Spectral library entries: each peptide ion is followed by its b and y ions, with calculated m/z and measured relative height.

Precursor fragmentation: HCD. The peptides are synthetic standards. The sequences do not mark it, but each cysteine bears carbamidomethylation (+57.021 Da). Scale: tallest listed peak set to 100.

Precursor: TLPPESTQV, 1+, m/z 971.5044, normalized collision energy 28
215.14	1	b2
660.32	4	y6
726.37	1	b7
757.37	100	y7
854.43	2	b8

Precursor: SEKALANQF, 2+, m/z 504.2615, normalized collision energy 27
166.09	100	y1
217.08	61	b2
294.14	35	y2
300.67	4	b6^2
345.18	12	b3
357.69	73	b7^2
408.19	17	y3
416.21	44	b4
421.72	45	b8^2
479.22	12	y4
529.30	87	b5
592.31	5	y5
600.34	92	b6
663.35	4	y6
714.38	44	b7
791.44	29	y7
842.44	42	b8

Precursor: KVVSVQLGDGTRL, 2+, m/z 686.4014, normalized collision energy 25
132.10	1	y1
228.17	37	b2
288.20	5	y2
327.24	41	b3
389.25	2	y3
414.27	10	b4
446.27	66	y4
479.77	3	y9^2
513.34	39	b5
561.30	10	y5
572.82	9	y11^2
618.32	63	y6
620.85	21	b12^2
622.35	5	y12^2
641.40	20	b6
731.40	45	y7
754.48	28	b7
811.50	3	b8
859.46	68	y8
926.53	30	b9
958.53	25	y9
1045.56	79	y10
1144.63	100	y11
1243.70	26	y12

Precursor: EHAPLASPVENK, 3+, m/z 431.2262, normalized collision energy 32
131.08	3	y2^2
147.11	20	y1
245.14	2	y4^2
261.16	54	y2
267.11	59	b2
293.66	88	y5^2
310.16	3	b6^2
337.18	6	y6^2
338.15	100	b3
353.68	1	b7^2
390.20	35	y3
435.20	9	b4
489.27	45	y4
548.28	45	b5
586.32	83	y5
619.32	35	b6
673.35	16	y6
706.35	5	b7
744.39	5	y7

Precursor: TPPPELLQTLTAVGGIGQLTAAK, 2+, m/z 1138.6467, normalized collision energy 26
147.11	2	y1
199.11	15	b2
218.15	3	y2
289.19	4	y3
296.16	7	b3
390.23	8	y4
503.32	3	y5
522.26	2	b5
635.34	9	b6
688.40	12	y7
748.42	10	b7
801.48	3	y8
858.50	7	y9
876.48	9	b8
915.53	31	y10
977.53	4	b9
1014.59	11	y11
1039.60	100	y21^2
1085.63	10	y12
1088.12	27	y22^2
1090.61	9	b10
1186.68	14	y13
1262.70	5	b12
1299.76	8	y14
1361.77	14	b13
1400.81	12	y15
1418.79	3	b14
1528.87	10	y16
1588.89	3	b16
1641.95	6	y17
1755.04	2	y18
1773.97	1	b18
1981.13	4	y20

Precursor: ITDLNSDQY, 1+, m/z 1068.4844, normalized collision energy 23
215.14	3	b2
310.14	13	y2
330.17	15	b3
425.17	6	y3
443.25	18	b4
512.20	6	y4
557.29	55	b5
626.24	46	y5
644.33	32	b6
739.33	22	y6
759.35	92	b7
854.35	24	y7
887.41	100	b8
955.40	8	y8

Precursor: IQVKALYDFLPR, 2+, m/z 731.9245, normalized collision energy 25
175.12	5	y1
242.15	100	b2
272.17	30	y2
341.22	44	b3
385.26	9	y3
469.31	11	b4
532.32	54	y4
540.35	25	b5
561.82	33	y9^2
611.35	62	y10^2
647.35	22	y5
653.43	23	b6
675.38	28	y11^2
810.41	46	y6
816.50	9	b7
923.50	51	y7
931.52	25	b8
994.54	93	y8
1078.59	4	b9
1122.63	52	y9
1191.68	15	b10
1221.70	51	y10

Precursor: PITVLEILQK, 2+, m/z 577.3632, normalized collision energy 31
147.11	9	y1
211.14	46	b2
275.17	12	y2
312.19	24	b3
388.26	17	y3
411.26	8	b4
501.34	12	y4
524.34	3	b5
630.38	15	y5
653.39	9	b6
743.47	31	y6
766.47	5	b7
842.53	22	y7
943.58	100	y8
1056.67	15	y9

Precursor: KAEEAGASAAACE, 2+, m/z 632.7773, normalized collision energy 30
148.06	16	y1
200.14	1	b2
308.09	100	y2
329.18	3	b3
379.13	17	y3
408.20	10	b9^2
443.72	23	b10^2
450.17	5	y4
458.22	3	b4
479.24	9	b11^2
521.20	2	y5
529.26	6	b5
559.25	2	b12^2
586.28	2	b6
608.23	3	y6
657.32	12	b7
736.29	1	y8
744.35	7	b8
815.39	22	b9
886.43	39	b10
957.46	57	b11
1117.49	7	b12

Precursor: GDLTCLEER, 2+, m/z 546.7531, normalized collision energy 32
173.06	7	b2
175.12	15	y1
286.14	12	b3
304.16	24	y2
353.66	4	y5^2
387.19	12	b4
404.19	9	y6^2
433.20	23	y3
546.29	50	y4
706.32	100	y5
789.34	2	b7
807.37	95	y6
920.45	13	y7

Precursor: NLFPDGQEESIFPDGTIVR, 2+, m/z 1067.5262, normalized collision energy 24
175.12	3	y1
228.13	15	b2
274.19	1	y2
375.20	22	b3
387.27	2	y3
545.34	7	y5
757.42	31	y7
880.43	100	y16^2
904.49	21	y8
953.96	42	y17^2
1017.57	3	y9
1030.45	1	b9
1104.60	7	y10
1230.56	4	b11
1233.65	4	y11
1362.69	5	y12
1377.63	5	b12
1547.77	4	y14
1662.80	1	y15
1759.85	31	y16

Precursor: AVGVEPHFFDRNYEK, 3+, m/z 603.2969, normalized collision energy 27
147.11	2	y1
171.11	16	b2
228.13	5	b3
327.20	1	b4
628.30	5	y9^2
676.82	33	y10^2
709.36	2	y5
741.34	10	y11^2
790.88	5	y12^2
819.39	100	y13^2
868.92	3	y14^2
971.46	2	y7
1118.53	2	y8
1352.64	1	y10

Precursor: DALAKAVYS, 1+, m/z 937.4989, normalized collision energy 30
187.07	11	b2
269.11	2	y2
300.16	77	b3
371.19	58	b4
499.29	19	b5
567.31	19	y5
570.32	100	b6
638.35	7	y6
669.39	63	b7
751.43	1	y7
822.47	2	y8
832.46	14	b8